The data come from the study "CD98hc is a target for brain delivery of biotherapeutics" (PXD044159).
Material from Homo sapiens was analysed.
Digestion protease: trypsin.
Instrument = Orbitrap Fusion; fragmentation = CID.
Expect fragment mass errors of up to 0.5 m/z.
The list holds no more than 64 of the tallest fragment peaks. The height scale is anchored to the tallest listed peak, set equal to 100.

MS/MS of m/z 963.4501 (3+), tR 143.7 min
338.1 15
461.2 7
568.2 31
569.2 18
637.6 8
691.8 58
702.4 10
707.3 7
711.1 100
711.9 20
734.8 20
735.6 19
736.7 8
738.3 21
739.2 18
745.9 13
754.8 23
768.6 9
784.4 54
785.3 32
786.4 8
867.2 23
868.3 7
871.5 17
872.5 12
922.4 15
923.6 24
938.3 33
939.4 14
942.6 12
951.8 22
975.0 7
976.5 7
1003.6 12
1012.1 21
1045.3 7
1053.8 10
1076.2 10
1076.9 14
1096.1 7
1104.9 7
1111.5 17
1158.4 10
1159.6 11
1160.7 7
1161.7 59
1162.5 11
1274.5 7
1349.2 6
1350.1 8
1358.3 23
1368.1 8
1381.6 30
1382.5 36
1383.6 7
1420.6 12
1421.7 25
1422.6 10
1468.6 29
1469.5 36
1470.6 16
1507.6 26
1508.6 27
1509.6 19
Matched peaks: 338.1 is y2 | 568.2 is y4 | 738.3 is y6 | 867.2 is y7 | 938.3 is y8 | 1381.6 is y12 | 691.8 is y12^2+ | 1468.6 is y13 | 734.8 is y13^2+ | 922.4 is y16^2+ | 461.2 is b2 | 784.4 is b5 | 871.5 is b6 | 1159.6 is b9 | 1420.6 is b11 | 1507.6 is b12 | 754.8 is b12^2+ | 1076.2 is b18^2+ | 785.3 is b5 13C | 868.3 is y7 13C | 872.5 is b6 13C | 939.4 is y8 13C | 1160.7 is b9 13C | 1508.6 is b12 13C
Likeliest peptide: [TMT6plex]-AC[Carbamidomethyl]PLISSSNNFSPSC[Carbamidomethyl]VAEGLDDYR (prob. 99%)
Chemical formula: C119[13C]4H191N32[15N]O43S2 | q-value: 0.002 | From protein: Laminin subunit alpha-2 (LAMA2, P24043) | Taxon: Homo sapiens | Specificity: one end was not made by the enzyme | Order taken from the database: A1-C2, P3-I5, N10-F11, P13-V16, G19-L20, Y23-R24